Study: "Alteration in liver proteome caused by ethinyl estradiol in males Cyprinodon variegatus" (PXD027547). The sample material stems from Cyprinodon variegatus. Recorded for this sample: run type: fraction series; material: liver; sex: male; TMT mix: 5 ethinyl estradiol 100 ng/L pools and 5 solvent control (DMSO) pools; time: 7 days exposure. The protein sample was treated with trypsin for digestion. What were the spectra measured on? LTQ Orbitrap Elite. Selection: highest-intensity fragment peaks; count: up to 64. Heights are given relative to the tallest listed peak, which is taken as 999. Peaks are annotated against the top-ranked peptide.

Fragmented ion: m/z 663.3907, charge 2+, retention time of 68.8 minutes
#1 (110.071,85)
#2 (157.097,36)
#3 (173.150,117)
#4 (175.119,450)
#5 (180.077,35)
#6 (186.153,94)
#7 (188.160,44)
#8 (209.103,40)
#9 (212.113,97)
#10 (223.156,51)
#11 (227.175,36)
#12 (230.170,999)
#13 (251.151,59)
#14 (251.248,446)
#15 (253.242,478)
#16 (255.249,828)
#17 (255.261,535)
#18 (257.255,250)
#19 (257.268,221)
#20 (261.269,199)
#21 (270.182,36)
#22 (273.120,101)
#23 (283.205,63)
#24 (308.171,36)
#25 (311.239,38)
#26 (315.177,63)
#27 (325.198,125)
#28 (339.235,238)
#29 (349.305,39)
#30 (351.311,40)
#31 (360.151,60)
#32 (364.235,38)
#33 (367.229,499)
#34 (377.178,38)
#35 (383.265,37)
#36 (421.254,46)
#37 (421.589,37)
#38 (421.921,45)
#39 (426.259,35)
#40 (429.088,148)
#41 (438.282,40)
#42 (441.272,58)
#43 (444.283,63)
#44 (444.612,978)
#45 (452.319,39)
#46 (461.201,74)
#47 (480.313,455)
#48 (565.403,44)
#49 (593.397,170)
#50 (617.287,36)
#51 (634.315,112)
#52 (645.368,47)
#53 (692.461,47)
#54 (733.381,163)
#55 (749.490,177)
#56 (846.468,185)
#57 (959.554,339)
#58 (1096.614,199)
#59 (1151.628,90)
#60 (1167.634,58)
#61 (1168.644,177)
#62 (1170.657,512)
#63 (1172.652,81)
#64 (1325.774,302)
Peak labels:
- 110.07: immonium H
- 175.12: y1
- 230.17: intact tag
- 270.18: IVG internal
- 273.12: y2-NH3
- 339.24: a1
- 360.15: y3-NH3
- 367.23: b1
- 377.18: y3
- 383.27: LIVG internal
- 452.32: a2
- 461.20: y4-NH3
- 480.31: b2
- 565.40: a3
- 593.40: b3
- 617.29: y6-NH3
- 634.32: y6
- 692.46: b4
- 733.38: y7
- 749.49: b5
- 846.47: y8
- 959.55: y9
- 1325.77: precursor
Candidates:
- (tmt)-HLIVGVTSDR - confident
Mods: a TMT 6/10/11-plex tag on the N-terminus | Elemental formula: C55[13C]4H101N16[15N]O17 | Explained intensity: 41% | Backbone bonds with an ion: 7 of 9 | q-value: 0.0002 | Precursor neutral mass: 1324.767 Da | Order taken from the database: V6-T7, S8-D9